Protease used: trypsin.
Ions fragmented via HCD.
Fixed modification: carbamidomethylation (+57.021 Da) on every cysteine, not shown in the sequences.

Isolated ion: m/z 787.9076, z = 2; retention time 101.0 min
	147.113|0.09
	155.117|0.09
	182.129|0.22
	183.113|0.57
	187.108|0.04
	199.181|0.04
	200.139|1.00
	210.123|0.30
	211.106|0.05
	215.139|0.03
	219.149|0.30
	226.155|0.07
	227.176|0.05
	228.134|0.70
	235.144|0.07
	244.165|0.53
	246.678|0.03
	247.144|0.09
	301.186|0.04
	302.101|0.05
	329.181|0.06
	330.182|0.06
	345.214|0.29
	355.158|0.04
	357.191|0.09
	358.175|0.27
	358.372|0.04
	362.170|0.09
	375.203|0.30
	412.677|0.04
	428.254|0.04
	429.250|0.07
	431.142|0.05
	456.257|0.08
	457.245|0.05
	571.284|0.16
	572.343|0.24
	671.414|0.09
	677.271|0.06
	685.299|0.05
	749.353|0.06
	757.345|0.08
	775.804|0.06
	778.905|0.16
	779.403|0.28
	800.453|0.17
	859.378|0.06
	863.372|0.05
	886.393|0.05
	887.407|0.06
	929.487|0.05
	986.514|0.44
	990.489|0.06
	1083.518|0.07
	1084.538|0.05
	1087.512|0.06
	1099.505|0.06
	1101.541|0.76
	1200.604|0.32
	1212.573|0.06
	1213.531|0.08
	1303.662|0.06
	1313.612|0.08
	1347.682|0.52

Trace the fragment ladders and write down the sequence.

The 2+ precursor ion, m/z 787.9076, has neutral mass 1573.801 Da.

y ladder as read from the C-terminus, with water plus a proton (19.018) as the base:
y1 147.113: +128.095 = K
y2 244.165: +97.052 = P
y3 345.214: +101.049 = T
y5 572.343: +227.129 = possibly A + R, or L/I + N, or Q + V
y6 671.414: +99.071 = V
y7 800.453: +129.039 = E
y8 929.487: +129.034 = E
y9 986.514: +57.027 = G
y10 1101.541: +115.027 = D
y11 1200.604: +99.063 = V
y12 1347.682: +147.078 = F
From the last y ion up to MH+: 227.13 = possibly A + R, or L/I + N, or Q + V

b ions: N-terminus first, starting mass one proton (1.007):
b2 228.134: +227.127 = possibly A + R, or L/I + N, or Q + V
b3 375.203: +147.069 = F

From these steps alone: [gap 227.127]FVDGEEV[gap 227.129]TPK.

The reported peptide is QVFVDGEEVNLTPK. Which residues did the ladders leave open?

Gap 227.127 -> QV (227.127)
Gap 227.129 -> NL (227.127)
Total: 1573.799 Da calculated, 1573.801 Da from the precursor.

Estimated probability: 0.99
Assignments: {"147.113": "y1", "244.165": "y2", "345.214": "y3", "572.343": "y5", "671.414": "y6", "800.453": "y7", "929.487": "y8", "986.514": "y9", "1101.541": "y10", "1200.604": "y11", "1347.682": "y12", "228.134": "b2", "375.203": "b3", "226.155": "y2-H2O", "210.123": "b2-H2O", "211.106": "b2-NH3", "357.191": "b3-H2O", "358.175": "b3-NH3", "456.257": "b4-H2O", "457.245": "b4-NH3", "571.284": "b5-H2O", "757.345": "b7-H2O", "886.393": "b8-H2O", "1099.505": "b10-H2O", "200.139": "a2", "778.905": "precursor-H2O^2", "215.139": "internal LT", "219.149": "internal VF-CO", "247.144": "internal VF", "329.181": "internal NLT", "362.170": "internal FVD", "431.142": "internal DGEE", "779.403": "precursor-H2O^2 iso1"}